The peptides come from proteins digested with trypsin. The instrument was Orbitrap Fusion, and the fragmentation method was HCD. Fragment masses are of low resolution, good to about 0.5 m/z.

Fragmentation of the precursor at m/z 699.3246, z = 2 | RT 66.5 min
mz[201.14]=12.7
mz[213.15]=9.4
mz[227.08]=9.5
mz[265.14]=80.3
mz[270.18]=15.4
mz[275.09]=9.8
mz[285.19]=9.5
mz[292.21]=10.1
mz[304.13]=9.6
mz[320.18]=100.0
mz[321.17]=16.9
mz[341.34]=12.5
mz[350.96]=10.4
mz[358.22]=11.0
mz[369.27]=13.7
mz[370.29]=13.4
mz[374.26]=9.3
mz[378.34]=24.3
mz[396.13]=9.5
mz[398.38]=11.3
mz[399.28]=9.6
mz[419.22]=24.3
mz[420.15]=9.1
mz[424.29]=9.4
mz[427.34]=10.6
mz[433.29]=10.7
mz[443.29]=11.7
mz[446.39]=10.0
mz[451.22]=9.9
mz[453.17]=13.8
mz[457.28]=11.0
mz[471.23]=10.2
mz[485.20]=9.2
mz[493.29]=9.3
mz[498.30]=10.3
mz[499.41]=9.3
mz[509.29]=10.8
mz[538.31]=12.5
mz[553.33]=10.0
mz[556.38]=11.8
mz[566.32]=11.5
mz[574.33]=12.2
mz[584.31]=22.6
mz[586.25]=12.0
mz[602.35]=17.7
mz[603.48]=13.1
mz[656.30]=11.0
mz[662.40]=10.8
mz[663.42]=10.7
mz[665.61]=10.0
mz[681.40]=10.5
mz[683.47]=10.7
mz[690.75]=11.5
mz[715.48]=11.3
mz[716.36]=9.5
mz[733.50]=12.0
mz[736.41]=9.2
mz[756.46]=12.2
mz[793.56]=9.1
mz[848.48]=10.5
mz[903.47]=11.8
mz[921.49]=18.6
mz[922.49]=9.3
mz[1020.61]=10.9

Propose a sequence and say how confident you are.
{"DGFVMGEGAGVLVM(ox)": "secure"}

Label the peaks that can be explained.
  265.14 y2
  292.21 a3
  320.18 b3
  378.34 y3
  419.22 b4
  420.15 b4 M+1
  662.40 y7
  736.41 b7
  848.48 y9
  903.47 b10-H2O
  921.49 b10
  922.49 b10 M+1

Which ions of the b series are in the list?
b3, b4, b7 and b10.

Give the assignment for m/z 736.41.
Peak at m/z 736.41, assigned b7: the first 7 residues (DGFVMGE), charge 1+.

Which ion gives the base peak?
Peak at m/z 320.18, assigned b3: the first 3 residues (DGF), charge 1+.